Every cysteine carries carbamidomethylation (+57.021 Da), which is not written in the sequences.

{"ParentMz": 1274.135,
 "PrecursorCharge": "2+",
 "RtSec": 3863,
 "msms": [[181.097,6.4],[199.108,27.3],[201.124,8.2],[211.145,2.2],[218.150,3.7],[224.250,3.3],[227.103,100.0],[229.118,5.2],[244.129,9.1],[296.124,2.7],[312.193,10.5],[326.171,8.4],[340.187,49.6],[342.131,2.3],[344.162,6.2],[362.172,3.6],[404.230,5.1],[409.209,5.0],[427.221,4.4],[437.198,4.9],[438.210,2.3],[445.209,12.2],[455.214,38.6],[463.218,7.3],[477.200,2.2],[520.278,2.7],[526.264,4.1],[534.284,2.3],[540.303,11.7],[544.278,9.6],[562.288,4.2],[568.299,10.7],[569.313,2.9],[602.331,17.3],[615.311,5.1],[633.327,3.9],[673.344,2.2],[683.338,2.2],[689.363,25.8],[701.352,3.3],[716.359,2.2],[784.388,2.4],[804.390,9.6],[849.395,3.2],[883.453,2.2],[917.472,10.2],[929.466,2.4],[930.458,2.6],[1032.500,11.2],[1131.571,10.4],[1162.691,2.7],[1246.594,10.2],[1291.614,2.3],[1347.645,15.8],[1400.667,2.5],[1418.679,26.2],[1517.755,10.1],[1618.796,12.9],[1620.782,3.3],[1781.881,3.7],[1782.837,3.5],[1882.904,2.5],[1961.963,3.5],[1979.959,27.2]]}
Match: DLPELPTYTVATDVDIDSPTWAK [99%]
Calculated monoisotopic mass: 2546.2428 Da | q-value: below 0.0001 | Order not fixed by the main ion series: D1-L2, T7-Y8, P19-T20, A22-K23
Peak annotations:
mz,ion
181.097,int. PT-18
199.108,int. PT
201.124,a2
211.145,int. LP
218.150,y2
227.103,int. PE
229.118,b2
312.193,int. LPT
326.171,b3
340.187,int. LPE
344.162,int. PTY-18
362.172,int. PTY
404.230,y3
427.221,a4
455.214,b4
463.218,int. PTYT
540.303,a5
562.288,int. PTYTV
568.299,b5
602.331,y5
633.327,int. PTYTVA
689.363,y6
701.352,int. PELPTY
804.390,y7
917.472,y8
929.466,b8
1032.500,y9
1131.571,y10
1246.594,y11
1347.645,y12
1400.667,y13-18
1418.679,y13
1517.755,y14
1618.796,y15
1882.904,y17
1961.963,y18-18
1979.959,y18

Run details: Material from Streptomyces peucetius subsp. caesius was analysed. Enzyme used for proteolysis: trypsin. Instrument and fragmentation method: Q Exactive HF, HCD.